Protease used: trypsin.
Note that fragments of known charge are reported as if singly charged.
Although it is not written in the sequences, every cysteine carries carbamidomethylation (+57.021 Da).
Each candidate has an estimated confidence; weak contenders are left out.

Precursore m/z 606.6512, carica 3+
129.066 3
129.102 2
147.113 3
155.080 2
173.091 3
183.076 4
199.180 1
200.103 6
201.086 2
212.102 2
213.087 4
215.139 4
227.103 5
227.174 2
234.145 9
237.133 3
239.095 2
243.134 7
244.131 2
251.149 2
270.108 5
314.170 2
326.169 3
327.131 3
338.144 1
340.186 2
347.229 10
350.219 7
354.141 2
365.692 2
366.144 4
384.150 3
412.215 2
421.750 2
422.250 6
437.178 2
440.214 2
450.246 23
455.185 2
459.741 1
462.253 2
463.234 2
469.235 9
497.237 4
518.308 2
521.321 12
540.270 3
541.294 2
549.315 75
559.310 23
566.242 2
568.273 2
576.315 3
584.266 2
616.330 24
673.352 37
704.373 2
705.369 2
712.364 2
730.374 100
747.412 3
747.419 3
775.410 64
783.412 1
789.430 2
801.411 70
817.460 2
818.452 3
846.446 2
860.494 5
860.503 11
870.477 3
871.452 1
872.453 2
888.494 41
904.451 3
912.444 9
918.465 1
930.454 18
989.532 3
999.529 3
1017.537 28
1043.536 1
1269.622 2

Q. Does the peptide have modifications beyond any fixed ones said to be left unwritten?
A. No reportable modification.

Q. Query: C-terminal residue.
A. Lysine [K].

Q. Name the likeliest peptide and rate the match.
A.
1. AQLHVPELEAGGGPDLSK (confidence 0.99)

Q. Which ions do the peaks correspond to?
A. y8 = 730.374, b5 = 549.315, y9 = 801.411, b7 = 775.410, b8 = 888.494, y7 = 673.352, b9 = 1017.537, y6 = 616.330, b4 = 450.246, y5 = 559.310, y10 = 930.454, a5 = 521.321, a8 = 860.503, y3 = 347.229, y10-18 = 912.444, y2 = 234.145, int(EL) = 243.134, int(LHV) = 350.219, a4 = 422.250, b2 = 200.103, int(GPD) = 270.108, int(PE) = 227.103, b2-17 = 183.076, int(EL-28) = 215.139, int(PD) = 213.087, b8-18 = 870.477, int(GGPD) = 327.131, y1 = 147.113, int(AG) = 129.066, int(PELEA) = 540.270, b9-18 = 999.529, a7 = 747.419, int(HV) = 237.133, int(VPE) = 326.169, int(EA-28) = 173.091, int(PEL) = 340.186, int(GP) = 155.080, y4 = 462.253, int(LH) = 251.149, y8^2 = 365.692, y8-18 = 712.364, int(HVPE) = 463.234, int(GGP) = 212.102, int(EA) = 201.086, y5-18 = 541.294, y1-18 = 129.102, y13 = 1269.622, int(LEA) = 314.170, y11 = 1043.536

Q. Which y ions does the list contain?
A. y1, y2, y3, y4, y5, y6, y7, y8, y9, y10, y11 and y13.

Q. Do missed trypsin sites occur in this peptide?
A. It has none.

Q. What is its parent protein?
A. DNA ligase (LOC113494405, A0A7E5VJR0, Trichoplusia ni), residues 543 to 560.